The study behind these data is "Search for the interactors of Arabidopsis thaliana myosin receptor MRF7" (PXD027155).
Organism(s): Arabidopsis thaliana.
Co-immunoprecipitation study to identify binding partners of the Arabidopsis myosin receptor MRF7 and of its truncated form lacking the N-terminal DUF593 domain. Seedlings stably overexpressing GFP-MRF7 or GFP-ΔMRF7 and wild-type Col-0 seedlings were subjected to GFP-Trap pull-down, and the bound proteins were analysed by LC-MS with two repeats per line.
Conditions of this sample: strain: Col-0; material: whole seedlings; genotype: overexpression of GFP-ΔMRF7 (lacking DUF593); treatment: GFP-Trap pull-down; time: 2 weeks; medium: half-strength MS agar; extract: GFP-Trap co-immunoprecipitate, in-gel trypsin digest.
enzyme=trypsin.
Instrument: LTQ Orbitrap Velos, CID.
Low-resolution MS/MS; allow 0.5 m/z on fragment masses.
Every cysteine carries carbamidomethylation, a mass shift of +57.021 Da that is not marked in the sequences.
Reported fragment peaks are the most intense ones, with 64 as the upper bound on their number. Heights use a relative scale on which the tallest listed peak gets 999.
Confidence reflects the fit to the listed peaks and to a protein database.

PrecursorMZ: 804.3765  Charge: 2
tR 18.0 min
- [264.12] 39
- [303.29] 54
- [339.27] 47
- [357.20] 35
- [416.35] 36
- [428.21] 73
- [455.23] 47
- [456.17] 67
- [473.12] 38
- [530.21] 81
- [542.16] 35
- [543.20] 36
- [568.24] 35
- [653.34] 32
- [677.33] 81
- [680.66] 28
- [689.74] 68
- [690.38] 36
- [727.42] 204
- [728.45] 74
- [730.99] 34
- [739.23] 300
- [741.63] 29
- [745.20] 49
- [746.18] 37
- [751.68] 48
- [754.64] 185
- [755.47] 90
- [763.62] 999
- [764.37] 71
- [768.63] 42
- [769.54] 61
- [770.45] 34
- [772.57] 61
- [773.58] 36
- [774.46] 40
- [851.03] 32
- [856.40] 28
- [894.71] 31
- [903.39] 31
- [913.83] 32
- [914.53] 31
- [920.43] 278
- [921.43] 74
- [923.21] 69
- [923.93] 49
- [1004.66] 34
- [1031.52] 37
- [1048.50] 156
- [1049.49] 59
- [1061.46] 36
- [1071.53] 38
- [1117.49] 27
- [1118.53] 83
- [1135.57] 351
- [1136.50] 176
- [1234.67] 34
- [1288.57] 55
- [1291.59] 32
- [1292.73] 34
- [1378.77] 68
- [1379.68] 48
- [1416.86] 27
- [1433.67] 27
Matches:
  QTSGVSQENM(ox)NLQR (99%)
Molecular formula: C62H106N22O26S | Error: +0.9 ppm | Matched intensity: 40% | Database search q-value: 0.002 | Peptide ends: one end was not made by the enzyme
Marked peaks: 303.29 = y(2), 357.20 = b(4)-NH3, 416.35 = y(3), 455.23 = b(5)-H2O, 456.17 = b(5)-NH3, 473.12 = b(5), 530.21 = y(4), 543.20 = b(6)-NH3, 568.24 = y(9) 2+, 677.33 = y(5), 774.46 = y(6)-NH3, 920.43 = y(7), 921.43 = y(7) isotope, 1031.52 = y(8)-NH3, 1048.50 = y(8), 1049.49 = y(8) isotope, 1061.46 = b(10)-NH3, 1117.49 = y(9)-H2O, 1118.53 = y(9)-NH3, 1135.57 = y(9), 1136.50 = y(9) isotope, 1234.67 = y(10), 1288.57 = b(12)-NH3, 1291.59 = y(11), 1378.77 = y(12), 1379.68 = y(12) isotope, 1433.67 = b(13)